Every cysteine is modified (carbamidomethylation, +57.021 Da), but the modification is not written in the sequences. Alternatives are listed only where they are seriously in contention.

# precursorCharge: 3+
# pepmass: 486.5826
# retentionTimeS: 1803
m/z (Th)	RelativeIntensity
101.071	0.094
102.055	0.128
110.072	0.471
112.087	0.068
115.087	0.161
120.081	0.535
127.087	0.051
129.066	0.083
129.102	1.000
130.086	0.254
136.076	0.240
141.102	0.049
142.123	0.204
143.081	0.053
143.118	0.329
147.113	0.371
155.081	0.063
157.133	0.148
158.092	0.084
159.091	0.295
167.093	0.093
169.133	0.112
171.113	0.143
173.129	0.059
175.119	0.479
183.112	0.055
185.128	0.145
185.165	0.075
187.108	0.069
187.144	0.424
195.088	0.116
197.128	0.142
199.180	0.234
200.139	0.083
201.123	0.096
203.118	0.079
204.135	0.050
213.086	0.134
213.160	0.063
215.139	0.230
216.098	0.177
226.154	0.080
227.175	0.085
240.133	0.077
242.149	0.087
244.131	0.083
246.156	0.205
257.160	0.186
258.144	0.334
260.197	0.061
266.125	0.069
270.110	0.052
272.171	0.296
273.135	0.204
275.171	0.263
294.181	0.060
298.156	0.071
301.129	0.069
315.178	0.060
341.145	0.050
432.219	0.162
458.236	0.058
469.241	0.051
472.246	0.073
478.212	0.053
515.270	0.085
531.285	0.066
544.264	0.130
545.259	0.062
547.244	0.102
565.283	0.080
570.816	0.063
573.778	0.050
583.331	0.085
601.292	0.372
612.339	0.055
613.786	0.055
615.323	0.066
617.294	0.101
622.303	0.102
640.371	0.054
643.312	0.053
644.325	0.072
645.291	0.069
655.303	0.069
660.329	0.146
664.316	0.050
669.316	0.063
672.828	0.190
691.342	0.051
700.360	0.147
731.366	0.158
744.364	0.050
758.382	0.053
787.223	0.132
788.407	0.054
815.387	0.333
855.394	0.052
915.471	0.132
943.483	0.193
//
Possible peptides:
* ITNWKDVGGPDQK (0.99)
PTMs: none
Precursor error: -3.5 ppm
Backbone bonds with an ion: 10 of 12
Measured neutral mass: 1456.726 Da
Order not shown by the fragments: P10-D11
Assignments: 147.113 (y1), 275.171 (y2), 244.131 (y4²⁺), 601.292 (y6), 700.360 (y7), 815.387 (y8), 943.483 (y9), 472.246 (y9²⁺), 565.283 (y10²⁺), 622.303 (y11²⁺), 672.828 (y12²⁺), 215.139 (b2), 758.382 (b6), 129.102 (y1-H2O), 130.086 (y1-NH3), 257.160 (y2-H2O), 258.144 (y2-NH3), 469.241 (y4-H2O), 613.786 (y11-NH3²⁺), 664.316 (y12-NH3²⁺), 197.128 (b2-H2O), 187.144 (a2), 270.110 (int GPD), 341.145 (int PDQ), 101.071 (Q immonium), 159.091 (W immonium)

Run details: Sample from Moorella thermoacetica ATCC 39073. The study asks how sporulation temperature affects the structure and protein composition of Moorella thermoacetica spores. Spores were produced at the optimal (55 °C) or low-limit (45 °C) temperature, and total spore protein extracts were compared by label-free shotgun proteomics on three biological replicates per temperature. Sample details: strain: ATCC 39073; material: spores; treatment: sporulation at 55 °C; medium: meat liver agar; extract: total spore protein extract. The enzyme used for digestion was trypsin. The instrument was Exactive Plus, and the fragmentation method was HCD.